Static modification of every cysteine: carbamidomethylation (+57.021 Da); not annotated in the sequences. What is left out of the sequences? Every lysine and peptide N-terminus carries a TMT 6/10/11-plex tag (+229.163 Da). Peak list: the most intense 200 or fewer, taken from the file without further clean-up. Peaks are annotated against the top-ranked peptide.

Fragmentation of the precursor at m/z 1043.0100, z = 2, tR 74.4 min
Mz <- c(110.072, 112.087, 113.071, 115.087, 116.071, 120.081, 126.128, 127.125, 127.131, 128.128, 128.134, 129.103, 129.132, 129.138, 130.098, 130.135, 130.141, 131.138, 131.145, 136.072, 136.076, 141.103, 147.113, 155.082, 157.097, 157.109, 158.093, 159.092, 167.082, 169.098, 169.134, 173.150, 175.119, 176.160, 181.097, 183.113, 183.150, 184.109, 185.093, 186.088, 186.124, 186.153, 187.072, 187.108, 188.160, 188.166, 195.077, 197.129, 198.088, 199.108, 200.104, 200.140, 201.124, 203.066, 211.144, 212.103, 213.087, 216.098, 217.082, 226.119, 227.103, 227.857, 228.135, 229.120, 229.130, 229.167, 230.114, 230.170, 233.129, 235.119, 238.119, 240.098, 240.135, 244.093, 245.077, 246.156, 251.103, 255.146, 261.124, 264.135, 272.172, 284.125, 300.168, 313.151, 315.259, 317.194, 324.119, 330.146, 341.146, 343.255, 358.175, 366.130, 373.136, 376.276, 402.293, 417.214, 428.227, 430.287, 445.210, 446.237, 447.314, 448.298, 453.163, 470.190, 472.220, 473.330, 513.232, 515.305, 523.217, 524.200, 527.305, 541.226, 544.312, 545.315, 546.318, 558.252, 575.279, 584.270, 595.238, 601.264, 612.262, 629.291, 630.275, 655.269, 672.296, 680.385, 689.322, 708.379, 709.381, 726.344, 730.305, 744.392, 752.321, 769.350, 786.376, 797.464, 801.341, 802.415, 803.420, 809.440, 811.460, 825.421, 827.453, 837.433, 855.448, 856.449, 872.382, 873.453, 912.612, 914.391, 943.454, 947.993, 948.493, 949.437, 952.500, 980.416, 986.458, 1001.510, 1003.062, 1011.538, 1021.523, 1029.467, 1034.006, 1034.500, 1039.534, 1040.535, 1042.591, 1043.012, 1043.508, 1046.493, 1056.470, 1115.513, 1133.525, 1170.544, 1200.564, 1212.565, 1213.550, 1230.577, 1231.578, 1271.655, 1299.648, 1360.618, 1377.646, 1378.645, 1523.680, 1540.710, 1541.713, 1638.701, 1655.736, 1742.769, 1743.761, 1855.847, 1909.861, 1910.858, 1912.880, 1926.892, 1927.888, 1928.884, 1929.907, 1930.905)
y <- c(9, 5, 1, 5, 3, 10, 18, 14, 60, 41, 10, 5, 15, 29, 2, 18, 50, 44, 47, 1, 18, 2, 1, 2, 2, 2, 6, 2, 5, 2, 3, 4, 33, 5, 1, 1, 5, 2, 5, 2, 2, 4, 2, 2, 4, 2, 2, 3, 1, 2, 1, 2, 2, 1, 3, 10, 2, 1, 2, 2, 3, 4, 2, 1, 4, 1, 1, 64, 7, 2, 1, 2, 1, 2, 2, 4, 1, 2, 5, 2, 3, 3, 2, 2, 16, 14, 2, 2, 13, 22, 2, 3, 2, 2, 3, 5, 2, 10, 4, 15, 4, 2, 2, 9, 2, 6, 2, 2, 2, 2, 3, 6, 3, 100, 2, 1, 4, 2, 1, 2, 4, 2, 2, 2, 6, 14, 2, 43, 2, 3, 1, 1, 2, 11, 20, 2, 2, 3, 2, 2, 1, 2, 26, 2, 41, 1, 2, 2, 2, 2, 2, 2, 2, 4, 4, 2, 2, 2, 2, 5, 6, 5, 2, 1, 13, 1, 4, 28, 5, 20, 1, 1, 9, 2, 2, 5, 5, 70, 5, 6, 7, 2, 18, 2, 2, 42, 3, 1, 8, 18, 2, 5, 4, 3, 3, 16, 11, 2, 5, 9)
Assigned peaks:
175.119  y_1
246.156  y_2
317.194  y_3
446.237  y_4
575.279  y_5
689.322  y_6
786.376  y_7
949.437  y_8
1046.493  y_9
1133.525  y_10
1230.577  y_11
1377.646  y_12
1540.710  y_13
1655.736  y_14
1742.769  y_15
343.255  b_1
430.287  b_2
545.315  b_3
708.379  b_4
855.448  b_5
952.500  b_6
1039.534  b_7
1299.648  b_9
157.109  y_1-H2O
158.093  y_1-NH3
229.130  y_2-NH3
300.168  y_3-NH3
428.227  y_4-H2O
558.252  y_5-NH3
672.296  y_6-NH3
769.350  y_7-NH3
1029.467  y_9-NH3
1115.513  y_10-H2O
1212.565  y_11-H2O
1213.550  y_11-NH3
1360.618  y_12-NH3
1523.680  y_13-NH3
1638.701  y_14-NH3
527.305  b_3-H2O
837.433  b_5-H2O
1021.523  b_7-H2O
315.259  a_1
402.293  a_2
680.385  a_4
827.453  a_5
1011.538  a_7
1271.655  a_9
1034.006  p-H2O++
1043.012  p++
157.097  PS-CO internal
167.082  PS-H2O internal
184.109  PN-CO internal
185.093  PS internal
203.066  SD internal
212.103  PN internal
216.098  NE-CO internal
233.129  PY-CO internal
244.093  NE internal
261.124  PY internal
341.146  PNE internal
358.175  PYP internal
366.130  SDY internal
373.136  NEE internal
445.210  PSPY internal
470.190  PNEE internal
472.220  PYPN internal
523.217  DYFP internal
541.226  PNEEA internal
601.264  PYPNE internal
612.262  PNEEAA internal
730.305  PYPNEE internal
112.087  imm(R-NH3)
120.081  imm(F)
136.076  imm(Y)
230.170  whole tag
126.128  reporter ion
127.125  reporter ion
127.131  reporter ion
128.128  reporter ion
128.134  reporter ion
129.132  reporter ion
129.138  reporter ion
130.135  reporter ion
130.141  reporter ion
131.138  reporter ion
131.145  reporter ion
546.318  b_3 13C
709.381  b_4 13C
856.449  b_5 13C
1034.500  p-H2O++ 13C
1040.535  b_7 13C
1043.508  p++ 13C
1231.578  y_11 13C
1378.645  y_12 13C
1541.713  y_13 13C
1743.761  y_15 13C
Best match: LSDYFPSPYPNEEAAR
Reliability: 0.99
Calculated monoisotopic mass: 2084.0054 Da | Intensity explained: 82% | Cleavages seen: 15 of 15 | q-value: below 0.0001 | Source protein: Cytochrome c1, heme protein, mitochondrial (Cyt-c1, Q9VRL0) | Taxon: Drosophila melanogaster | Stretches of unproven order: none

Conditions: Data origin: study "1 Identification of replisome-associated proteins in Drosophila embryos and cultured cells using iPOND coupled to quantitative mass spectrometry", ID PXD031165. The sample comes from Drosophila melanogaster. Recorded for this sample: extract: iPOND streptavidin pull-down of EdU-labelled nascent chromatin; multiplexed conditions: EdU pulse and thymidine chase replicates. Proteins were digested with trypsin. Fragmented by HCD.